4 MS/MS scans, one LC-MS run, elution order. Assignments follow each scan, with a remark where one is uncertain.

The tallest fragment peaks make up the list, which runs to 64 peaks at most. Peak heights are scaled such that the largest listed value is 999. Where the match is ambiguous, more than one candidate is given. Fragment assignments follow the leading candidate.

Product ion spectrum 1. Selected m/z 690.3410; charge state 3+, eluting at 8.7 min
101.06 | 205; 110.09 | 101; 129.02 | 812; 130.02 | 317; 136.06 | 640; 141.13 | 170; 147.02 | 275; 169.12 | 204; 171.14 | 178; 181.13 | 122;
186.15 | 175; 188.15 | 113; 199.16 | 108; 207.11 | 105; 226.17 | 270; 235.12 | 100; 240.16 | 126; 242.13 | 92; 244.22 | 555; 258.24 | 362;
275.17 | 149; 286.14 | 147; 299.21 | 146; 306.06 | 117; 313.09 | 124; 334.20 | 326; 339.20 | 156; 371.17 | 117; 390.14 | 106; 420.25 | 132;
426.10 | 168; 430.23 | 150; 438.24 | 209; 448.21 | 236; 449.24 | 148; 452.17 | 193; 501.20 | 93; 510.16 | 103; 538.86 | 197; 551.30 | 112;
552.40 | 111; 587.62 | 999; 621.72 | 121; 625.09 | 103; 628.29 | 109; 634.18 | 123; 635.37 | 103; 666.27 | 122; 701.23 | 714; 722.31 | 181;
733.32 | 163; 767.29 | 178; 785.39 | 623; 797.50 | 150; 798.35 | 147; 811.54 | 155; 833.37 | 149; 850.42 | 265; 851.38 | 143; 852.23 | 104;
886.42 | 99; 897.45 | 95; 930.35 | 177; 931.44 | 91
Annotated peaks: -
Best match: no peptide assigned

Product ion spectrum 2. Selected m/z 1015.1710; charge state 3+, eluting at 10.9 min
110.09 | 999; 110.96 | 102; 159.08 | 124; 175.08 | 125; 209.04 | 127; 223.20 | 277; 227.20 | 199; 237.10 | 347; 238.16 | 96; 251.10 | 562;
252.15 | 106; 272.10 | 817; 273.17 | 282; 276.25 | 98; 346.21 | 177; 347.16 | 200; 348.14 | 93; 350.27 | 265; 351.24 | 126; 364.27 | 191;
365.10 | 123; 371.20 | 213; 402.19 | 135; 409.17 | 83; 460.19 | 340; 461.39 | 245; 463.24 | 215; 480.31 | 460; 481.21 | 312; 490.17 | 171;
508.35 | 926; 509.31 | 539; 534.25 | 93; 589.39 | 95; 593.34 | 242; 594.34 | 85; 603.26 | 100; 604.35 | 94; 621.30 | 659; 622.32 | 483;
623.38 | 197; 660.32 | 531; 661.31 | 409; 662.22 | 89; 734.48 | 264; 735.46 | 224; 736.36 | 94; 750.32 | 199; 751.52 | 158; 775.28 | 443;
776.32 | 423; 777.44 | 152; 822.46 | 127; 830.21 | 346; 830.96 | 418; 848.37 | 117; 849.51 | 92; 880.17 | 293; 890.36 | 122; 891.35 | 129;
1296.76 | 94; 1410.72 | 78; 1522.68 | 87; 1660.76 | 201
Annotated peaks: -
Best match: no peptide assigned

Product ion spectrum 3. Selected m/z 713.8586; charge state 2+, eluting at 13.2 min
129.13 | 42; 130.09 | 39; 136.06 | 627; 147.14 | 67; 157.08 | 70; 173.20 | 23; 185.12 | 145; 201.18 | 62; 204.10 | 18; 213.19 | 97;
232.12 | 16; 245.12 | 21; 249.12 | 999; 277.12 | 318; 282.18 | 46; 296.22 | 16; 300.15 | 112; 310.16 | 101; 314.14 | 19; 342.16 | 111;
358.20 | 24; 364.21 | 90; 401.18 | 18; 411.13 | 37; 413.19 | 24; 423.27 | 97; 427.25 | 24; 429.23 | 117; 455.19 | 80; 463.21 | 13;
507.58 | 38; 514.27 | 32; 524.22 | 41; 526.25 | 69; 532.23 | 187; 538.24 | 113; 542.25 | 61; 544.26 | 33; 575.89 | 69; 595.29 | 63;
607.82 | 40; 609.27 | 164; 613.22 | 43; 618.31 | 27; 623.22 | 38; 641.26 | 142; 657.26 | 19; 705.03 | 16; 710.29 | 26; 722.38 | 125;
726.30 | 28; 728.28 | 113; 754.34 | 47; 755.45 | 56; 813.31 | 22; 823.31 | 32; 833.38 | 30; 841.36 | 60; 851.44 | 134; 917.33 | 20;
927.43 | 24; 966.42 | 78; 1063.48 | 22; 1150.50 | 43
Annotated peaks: -
Best match: not identified

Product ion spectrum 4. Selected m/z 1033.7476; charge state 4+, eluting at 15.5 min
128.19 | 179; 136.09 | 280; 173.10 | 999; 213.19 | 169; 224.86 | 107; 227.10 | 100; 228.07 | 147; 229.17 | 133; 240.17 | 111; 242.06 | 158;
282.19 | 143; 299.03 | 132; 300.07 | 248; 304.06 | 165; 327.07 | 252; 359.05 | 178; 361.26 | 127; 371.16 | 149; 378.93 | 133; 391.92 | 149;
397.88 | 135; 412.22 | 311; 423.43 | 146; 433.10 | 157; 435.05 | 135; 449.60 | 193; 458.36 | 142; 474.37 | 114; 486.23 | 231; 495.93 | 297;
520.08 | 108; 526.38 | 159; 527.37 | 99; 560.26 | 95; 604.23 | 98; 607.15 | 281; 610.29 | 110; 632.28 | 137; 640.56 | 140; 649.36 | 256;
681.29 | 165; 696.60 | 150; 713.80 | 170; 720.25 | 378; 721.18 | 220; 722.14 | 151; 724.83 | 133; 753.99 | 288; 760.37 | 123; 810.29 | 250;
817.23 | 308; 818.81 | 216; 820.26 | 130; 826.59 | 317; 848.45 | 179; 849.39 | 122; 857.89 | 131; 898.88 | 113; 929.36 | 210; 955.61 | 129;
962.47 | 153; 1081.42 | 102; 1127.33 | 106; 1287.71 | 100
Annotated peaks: -
Best match: unassigned

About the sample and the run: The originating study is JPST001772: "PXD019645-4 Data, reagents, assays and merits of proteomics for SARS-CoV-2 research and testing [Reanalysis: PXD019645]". Proteins were proteolysed with trypsin. What were the spectra measured on? Orbitrap Fusion Lumos. Low-resolution MS/MS; allow 0.5 m/z on fragment masses.